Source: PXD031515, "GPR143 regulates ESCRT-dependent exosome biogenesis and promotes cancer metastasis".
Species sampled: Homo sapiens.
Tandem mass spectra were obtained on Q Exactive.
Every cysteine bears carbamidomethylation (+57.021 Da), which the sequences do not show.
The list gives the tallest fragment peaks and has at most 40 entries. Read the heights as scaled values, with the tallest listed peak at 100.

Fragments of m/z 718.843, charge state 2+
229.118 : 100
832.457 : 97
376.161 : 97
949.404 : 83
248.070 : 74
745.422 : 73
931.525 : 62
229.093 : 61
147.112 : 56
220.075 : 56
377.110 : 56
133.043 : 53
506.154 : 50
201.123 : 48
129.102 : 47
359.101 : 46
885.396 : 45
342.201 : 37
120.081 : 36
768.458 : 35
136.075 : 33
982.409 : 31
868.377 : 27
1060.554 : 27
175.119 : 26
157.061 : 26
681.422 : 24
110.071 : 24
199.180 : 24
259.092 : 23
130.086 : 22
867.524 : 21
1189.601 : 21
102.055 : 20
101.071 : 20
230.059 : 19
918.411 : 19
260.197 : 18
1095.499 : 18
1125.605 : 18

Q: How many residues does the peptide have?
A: 12 residues.

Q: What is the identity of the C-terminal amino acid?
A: K, lysine.

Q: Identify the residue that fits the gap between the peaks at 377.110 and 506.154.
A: gap=129.044; residue=glutamate (E); residue mass=129.043

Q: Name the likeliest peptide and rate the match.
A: CSEEVSPM(+15.99)QLIK (prob. 0.99)

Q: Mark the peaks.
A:
147.11: y1
260.20: y2
745.42: y6
832.46: y7
931.53: y8
1060.55: y9
1189.60: y10
248.07: b2
377.11: b3
506.15: b4
129.10: y1-H2O
130.09: y1-NH3
681.42: y6-CH4SO
768.46: y7-CH4SO
867.52: y8-CH4SO
1125.61: y10-CH4SO
230.06: b2-H2O
359.10: b3-H2O
133.04: a1
220.08: a2
201.12: EV-CO internal
229.12: EV internal
259.09: EE internal
101.07: Q immonium
102.06: E immonium

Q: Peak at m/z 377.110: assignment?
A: The annotation at m/z 377.110 is b3, which stands for the first 3 residues (CSE), charge 1+.

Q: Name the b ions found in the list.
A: b2, b3 and b4.